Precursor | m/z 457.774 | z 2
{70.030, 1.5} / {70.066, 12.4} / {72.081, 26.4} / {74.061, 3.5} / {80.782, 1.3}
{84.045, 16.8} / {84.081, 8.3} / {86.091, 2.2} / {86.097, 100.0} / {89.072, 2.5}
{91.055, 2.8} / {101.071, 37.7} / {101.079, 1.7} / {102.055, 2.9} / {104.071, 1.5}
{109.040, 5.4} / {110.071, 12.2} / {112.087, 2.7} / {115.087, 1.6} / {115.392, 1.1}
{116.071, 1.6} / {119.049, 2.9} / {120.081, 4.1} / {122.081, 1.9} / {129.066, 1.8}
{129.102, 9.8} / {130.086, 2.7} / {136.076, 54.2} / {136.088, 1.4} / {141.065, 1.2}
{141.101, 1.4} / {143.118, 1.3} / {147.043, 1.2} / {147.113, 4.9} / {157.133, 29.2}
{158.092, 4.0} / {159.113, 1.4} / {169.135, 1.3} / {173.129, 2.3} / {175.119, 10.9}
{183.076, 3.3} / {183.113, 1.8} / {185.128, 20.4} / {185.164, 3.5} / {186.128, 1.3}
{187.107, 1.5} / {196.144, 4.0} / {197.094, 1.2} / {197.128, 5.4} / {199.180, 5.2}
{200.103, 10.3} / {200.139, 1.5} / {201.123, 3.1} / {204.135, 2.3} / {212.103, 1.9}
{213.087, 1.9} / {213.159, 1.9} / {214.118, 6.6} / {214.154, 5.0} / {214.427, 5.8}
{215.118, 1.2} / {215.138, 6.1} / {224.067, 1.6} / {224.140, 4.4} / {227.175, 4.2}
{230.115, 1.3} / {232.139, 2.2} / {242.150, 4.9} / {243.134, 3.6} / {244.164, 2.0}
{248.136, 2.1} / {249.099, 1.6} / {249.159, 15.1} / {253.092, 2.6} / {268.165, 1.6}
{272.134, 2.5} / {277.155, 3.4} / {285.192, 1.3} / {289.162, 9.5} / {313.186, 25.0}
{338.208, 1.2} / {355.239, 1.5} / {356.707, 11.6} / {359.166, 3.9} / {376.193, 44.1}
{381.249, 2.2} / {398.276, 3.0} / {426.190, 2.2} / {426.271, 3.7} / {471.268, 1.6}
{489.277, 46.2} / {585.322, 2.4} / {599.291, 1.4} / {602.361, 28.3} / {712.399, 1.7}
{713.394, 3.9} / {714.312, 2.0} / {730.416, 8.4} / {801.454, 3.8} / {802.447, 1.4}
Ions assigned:
  86.097 imm(L/I)
  489.277 y5+
  376.193 y4+
  101.071 imm(Q)
  157.133 a2+
  602.361 y6+
  313.186 b3+
  185.128 b2+
  84.045 imm(Q-NH3)
  356.707 y7-H2O++
  175.119 y1+
  200.103 internal AQ
  289.162 y3+
  730.416 y7+
  199.180 internal LI-CO
  214.154 internal QL-CO
  242.150 internal QL
  227.175 internal LI
  158.092 y1-NH3+
  713.394 y7-NH3+
  359.166 y4-NH3+
  801.454 y8+
  426.271 b4+
  201.123 internal IS
  398.276 a4+
  112.087 imm(R-NH3)
  272.134 y3-NH3+
  173.129 internal IS-CO
  232.139 y2+
  183.113 internal IS-H2O
  471.268 y5-H2O+
  285.192 a3+
Matches:
  LAQLISGGR (0.99)
Molecular formula: C39H71N13O12 | Calculated monoisotopic mass: 913.5345 Da | Intensity explained: 62% | Backbone bonds with an ion: 8 of 8 | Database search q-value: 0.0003 | Neutral mass: 913.533 Da | Order taken from the database: none

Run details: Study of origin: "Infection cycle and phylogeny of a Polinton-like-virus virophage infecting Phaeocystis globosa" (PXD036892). The study isolates and characterises a virophage (PgVV-14T) that co-infects the alga Phaeocystis globosa together with the giant virus PgV-14T. Proteomics was done on purified viral particles, a virophage-only lysate, and infected versus control cells at early, middle and late infection (4, 6 and 8 h). Sample conditions: method: Q Exactive HF. The sample was digested using trypsin. The peptide ions were fragmented by HCD.